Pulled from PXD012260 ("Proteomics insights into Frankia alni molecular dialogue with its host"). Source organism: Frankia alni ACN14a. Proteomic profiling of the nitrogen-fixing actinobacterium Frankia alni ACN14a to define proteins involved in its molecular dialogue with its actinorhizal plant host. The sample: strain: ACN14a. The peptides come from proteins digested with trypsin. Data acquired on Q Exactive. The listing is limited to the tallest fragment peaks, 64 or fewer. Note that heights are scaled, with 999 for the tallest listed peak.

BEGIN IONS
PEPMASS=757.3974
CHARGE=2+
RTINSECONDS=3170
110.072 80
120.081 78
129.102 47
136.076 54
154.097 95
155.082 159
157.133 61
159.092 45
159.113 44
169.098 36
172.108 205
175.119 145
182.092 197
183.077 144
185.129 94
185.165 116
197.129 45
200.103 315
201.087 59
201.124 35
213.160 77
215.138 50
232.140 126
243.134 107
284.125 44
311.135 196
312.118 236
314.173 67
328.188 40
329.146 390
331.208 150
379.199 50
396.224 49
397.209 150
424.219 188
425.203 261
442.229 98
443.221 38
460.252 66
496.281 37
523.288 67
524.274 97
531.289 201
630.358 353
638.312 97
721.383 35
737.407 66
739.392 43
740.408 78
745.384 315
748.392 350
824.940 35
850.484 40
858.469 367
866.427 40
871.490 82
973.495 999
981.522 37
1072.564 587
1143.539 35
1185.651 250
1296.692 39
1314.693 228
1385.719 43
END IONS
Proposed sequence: QAELVDLDVAEVGR
Match confidence: 99%
Modifications: none
Chemical formula: C64H108N18O24
Mass error: +1.2 ppm
Intensity explained: 82%
Bond coverage: 13 of 13
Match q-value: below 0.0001
Source protein: Aldehyde dehydrogenase (FRAAL4196, Q0RI34)
Taxon: Frankia alni
Precursor neutral mass: 1512.780 Da
Peaks accounted for:
y1 +R	175.119
y2 +G	232.140
y3 +V	331.208
y4 +E	460.252
y5 +A	531.289
y6 +V	630.358
y7 +D	745.384
y8 +L	858.469
y9 +D	973.495
y10 +V	1072.564
y11 +L	1185.651
y12 +E	1314.693
y13 +A	1385.719
b2 +QA	200.103
b3 +E	329.146
b4 +L	442.229
y4-NH3	443.221
y12-H2O	1296.692
b2-H2O	182.092
b2-NH3	183.077
b3-H2O	311.135
b3-NH3	312.118
b4-H2O	424.219
b4-NH3	425.203
b5-H2O	523.288
b5-NH3	524.274
b6-H2O	638.312
b8-H2O	866.427
a2	172.108
p-H2O++	748.392
int(LV-CO)	185.165
int(AE)	201.087
int(LV)	213.160
int(EL-CO)	215.138
int(EL)	243.134
int(AEL)	314.173
int(LVD)	328.188